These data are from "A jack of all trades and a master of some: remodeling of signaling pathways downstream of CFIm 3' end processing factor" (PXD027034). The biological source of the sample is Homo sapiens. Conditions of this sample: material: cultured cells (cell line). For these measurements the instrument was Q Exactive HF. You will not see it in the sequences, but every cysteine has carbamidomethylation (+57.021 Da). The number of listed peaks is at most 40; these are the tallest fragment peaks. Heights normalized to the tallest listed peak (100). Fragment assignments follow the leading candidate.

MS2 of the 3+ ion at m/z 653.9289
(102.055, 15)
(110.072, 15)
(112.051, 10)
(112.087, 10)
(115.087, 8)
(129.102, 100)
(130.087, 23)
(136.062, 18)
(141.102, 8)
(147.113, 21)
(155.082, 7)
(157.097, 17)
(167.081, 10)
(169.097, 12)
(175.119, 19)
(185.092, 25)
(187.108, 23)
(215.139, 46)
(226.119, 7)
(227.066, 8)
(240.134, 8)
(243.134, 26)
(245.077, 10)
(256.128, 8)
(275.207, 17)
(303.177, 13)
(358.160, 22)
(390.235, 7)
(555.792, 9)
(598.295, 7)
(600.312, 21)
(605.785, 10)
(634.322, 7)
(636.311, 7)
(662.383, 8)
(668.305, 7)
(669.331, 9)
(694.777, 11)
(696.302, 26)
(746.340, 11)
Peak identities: none
Candidate: not identified